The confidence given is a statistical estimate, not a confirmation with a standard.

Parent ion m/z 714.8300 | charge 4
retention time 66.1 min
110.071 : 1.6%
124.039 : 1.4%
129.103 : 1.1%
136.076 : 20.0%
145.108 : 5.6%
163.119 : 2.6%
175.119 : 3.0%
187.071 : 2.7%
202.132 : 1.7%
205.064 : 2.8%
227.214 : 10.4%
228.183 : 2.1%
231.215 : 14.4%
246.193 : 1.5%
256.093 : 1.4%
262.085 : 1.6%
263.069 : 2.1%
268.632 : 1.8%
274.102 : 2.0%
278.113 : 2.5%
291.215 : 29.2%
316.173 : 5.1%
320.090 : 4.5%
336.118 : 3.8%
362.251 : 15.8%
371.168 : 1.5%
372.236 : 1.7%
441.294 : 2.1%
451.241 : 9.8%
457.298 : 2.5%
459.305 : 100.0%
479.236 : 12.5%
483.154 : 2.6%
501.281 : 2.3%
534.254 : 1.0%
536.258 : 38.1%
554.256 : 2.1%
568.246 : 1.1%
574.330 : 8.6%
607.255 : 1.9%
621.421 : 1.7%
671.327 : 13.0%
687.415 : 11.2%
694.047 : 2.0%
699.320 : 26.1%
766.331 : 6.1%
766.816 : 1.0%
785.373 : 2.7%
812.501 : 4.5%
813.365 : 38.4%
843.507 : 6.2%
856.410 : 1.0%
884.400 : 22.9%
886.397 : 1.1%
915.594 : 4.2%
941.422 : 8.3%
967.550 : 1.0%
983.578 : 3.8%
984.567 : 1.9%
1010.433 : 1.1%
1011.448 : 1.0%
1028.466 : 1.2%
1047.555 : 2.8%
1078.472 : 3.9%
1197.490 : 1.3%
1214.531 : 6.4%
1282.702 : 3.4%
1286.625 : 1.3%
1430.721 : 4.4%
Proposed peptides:
- (itraq4)-GNYGYNAGSGEYGDM(ox)IGM(ox)GVLDPAK(itraq4) [near certain, 99%]
Mods: an iTRAQ 4-plex tag on the N-terminus, oxidation on M15, oxidation on M18 and an iTRAQ 4-plex tag on K25; Formula: C117[13C]6H186N30[15N]2O42S2; Error: -2.7 ppm; Neutral mass: 2855.291 Da; Order not fixed by the main ion series: S9-I16, G17-M18, G19-V20
Ion assignments: 136.076 (imm. Y); 145.108 (cleaved tag); 187.071 (int. GE); 202.132 (b1); 205.064 (int. GM(ox)); 256.093 (int. SGE-H2O); 262.085 (int. GM(ox)G); 263.069 (int. DM(ox)); 274.102 (int. SGE); 278.113 (int. NY); 291.215 (y1); 316.173 (b2); 320.090 (int. GDM(ox)); 336.118 (int. YGD); 362.251 (y2); 441.294 (y3-H2O); 451.241 (a3); 459.305 (y3); 479.236 (b3); 483.154 (int. YGDM(ox)); 536.258 (b4); 574.330 (y4); 671.327 (a5); 687.415 (y5); 699.320 (b5); 785.373 (a6); 813.365 (b6); 843.507 (y7); 856.410 (a7); 884.400 (b7); 941.422 (b8); 1047.555 (y9); 1197.490 (b11-NH3)

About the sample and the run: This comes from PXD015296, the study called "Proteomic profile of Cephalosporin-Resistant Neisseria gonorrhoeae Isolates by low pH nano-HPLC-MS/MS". Sample: Neisseria gonorrhoeae. Recorded for this sample: material: cells; medium: GC agar; time: 20 h growth; extract: whole-cell lysate, tryptic peptides; itraq channels: reference strain ATCC 49226 (114) and three cephalosporin-resistant clinical isolates (115, 116, 117). Digestion of the proteins employed trypsin. Analysis was carried out on Q Exactive.